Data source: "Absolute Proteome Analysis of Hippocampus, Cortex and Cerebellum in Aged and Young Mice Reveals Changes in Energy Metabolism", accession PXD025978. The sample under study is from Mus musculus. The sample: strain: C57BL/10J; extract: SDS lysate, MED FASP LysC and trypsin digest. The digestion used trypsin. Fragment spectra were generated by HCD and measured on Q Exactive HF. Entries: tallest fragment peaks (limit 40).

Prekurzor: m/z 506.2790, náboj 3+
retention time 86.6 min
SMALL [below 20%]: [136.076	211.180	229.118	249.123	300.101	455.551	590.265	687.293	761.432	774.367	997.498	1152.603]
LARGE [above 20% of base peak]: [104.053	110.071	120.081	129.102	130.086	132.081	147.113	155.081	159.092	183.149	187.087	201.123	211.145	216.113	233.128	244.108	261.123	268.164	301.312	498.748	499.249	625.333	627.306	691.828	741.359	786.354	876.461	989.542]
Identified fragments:
147.113,y1 +K
761.432,y6
876.461,y7 +D
989.542,y8 +L
1152.603,y9 +Y
625.333,y10^2 +P
155.081,b2 +PG
268.164,b3 +L
129.102,y1-H2O
130.086,y1-NH3
104.053,Imm-M
136.076,Imm-Y
Best candidate: PGLPYLDMVREVK (prob. 99%)
Modifications: none; Chemical formula: C69H113N17O19S; Error: +2.1 ppm; Share of listed intensity explained: 34%; Bonds covered: 7 of 12; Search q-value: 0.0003; Protein match: Delta-aminolevulinic acid dehydratase (Alad, P10518); Location: 253-265; Taxon: Mus musculus; Precursor neutral mass: 1515.815 Da; Residues the ladder does not order: P1-G2, M8-V12